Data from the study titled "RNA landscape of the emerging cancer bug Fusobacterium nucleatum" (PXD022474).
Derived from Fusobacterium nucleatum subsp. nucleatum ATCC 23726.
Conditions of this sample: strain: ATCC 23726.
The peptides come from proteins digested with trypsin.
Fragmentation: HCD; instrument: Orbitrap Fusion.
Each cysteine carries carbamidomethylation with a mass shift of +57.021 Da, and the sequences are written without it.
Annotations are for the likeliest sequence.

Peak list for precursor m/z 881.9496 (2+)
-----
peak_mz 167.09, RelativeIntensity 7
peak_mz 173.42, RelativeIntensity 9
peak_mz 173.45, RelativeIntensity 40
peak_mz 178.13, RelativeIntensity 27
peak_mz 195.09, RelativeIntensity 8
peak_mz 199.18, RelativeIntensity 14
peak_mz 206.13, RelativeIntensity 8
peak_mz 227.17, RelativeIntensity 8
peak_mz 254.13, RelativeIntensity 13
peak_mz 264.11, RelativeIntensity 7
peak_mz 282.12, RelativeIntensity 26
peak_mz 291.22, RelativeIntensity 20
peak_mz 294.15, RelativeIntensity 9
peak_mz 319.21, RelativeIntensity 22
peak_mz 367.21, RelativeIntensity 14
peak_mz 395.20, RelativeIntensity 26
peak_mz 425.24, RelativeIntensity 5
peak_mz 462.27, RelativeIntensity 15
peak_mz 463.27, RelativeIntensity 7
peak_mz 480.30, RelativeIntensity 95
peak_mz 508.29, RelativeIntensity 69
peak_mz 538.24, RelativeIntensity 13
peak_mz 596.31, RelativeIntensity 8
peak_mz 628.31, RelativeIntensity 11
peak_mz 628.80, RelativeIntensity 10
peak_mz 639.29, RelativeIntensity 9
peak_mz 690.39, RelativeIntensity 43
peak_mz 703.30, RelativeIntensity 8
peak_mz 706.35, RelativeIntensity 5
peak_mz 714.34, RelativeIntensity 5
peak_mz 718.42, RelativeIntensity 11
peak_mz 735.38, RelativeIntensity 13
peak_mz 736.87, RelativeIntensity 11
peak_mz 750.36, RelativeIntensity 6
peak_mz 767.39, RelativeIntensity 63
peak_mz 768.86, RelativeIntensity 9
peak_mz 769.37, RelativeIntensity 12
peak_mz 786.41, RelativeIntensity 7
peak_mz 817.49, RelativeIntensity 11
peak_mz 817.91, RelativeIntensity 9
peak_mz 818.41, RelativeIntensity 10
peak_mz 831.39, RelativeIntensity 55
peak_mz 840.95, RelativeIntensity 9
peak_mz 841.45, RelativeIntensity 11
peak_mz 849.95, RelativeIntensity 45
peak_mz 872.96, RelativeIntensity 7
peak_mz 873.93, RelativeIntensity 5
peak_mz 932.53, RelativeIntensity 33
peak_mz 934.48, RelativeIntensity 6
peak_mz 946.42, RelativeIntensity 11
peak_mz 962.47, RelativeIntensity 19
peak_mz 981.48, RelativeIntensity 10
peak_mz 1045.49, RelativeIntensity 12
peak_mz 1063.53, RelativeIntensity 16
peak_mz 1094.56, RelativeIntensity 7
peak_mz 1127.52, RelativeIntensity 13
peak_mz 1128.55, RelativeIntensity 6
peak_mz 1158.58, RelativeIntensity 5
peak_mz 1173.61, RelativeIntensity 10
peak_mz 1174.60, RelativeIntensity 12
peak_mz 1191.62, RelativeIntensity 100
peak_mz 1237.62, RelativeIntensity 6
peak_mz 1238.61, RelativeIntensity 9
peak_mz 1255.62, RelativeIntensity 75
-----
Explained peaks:
y10-CH4SO	1191.62
a5	480.30
y10	1255.62
b5	508.29
y6-CH4SO	767.39
y6	831.39
precursor-CH4SO++	849.95
b9	932.53
int(LSGH)	395.20
int(SGH)	282.12
a2	199.18
int(DHRE)	538.24
b13++	735.38
y8	1045.49
y13-CH4SO++	736.87
y10++	628.31
b7	718.42
y7	946.42
b8	817.49
y8-CH4SO	981.48
y13++	768.86
y10-NH3	1238.61
y2	294.15
b2	227.17
y10-CH4SO++	596.31
y9-CH4SO	1094.56
int(SGH-H2O)	264.11
precursor-H2O++	872.96
y10-H2O	1237.62
y9	1158.58
Proposed sequence: ILSGHPLVDHREDM[Oxidation]K, probability 0.99
Mods: oxidation on M14
Molecular formula: C75H123N23O24S
Precursor mass error: +0.8 ppm
Matched intensity: 65%
Bond coverage: 7 of 14
From protein: UDP-3-O-acylglucosamine N-acyltransferase (lpxD, Q8R6D9)
Position in protein: 296-310
Organism: Fusobacterium nucleatum
Neutral mass: 1761.885 Da
Residues whose order the peaks leave open: S3-H5, H10-D13, M14-K15